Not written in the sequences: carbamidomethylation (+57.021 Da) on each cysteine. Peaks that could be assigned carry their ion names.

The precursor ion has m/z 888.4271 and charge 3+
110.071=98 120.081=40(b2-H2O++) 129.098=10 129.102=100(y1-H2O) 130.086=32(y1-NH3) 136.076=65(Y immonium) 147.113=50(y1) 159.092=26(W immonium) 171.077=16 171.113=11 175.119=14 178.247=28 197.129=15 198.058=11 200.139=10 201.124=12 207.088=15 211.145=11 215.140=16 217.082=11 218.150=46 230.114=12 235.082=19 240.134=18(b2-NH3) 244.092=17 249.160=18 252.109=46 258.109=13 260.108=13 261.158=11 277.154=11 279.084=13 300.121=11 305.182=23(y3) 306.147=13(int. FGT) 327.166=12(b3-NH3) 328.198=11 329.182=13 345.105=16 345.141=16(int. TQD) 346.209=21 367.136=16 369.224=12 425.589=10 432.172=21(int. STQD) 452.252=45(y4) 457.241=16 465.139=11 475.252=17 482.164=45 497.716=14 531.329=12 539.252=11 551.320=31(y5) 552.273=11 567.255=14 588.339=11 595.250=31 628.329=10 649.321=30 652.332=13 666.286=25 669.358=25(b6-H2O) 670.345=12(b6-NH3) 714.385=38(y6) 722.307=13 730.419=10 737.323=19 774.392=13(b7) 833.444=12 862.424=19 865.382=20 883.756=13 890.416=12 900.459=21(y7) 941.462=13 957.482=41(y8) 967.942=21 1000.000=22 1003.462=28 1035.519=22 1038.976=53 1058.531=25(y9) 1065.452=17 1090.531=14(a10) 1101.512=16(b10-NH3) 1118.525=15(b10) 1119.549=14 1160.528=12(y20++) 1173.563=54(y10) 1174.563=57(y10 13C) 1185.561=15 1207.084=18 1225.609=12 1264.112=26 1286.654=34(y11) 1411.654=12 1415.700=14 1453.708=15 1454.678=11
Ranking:
1. QKSETISTQDMQLN(deam)TGWYVFGTK 0.99
Modified residues: deamidation on N14
Molecular formula: C117H179N29O40S
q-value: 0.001
Neutral mass: 2662.259 Da
Order taken from the database: Q1-S3, E4-S7, T8-D10, M11-Q12, G21-T22

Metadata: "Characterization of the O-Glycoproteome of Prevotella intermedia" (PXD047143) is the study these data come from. Sample from Prevotella intermedia ATCC 25611 = DSM 20706. Sample conditions: strain: ATCC 25611. The digesting enzyme was trypsin. Acquisition was done on Orbitrap Fusion Lumos.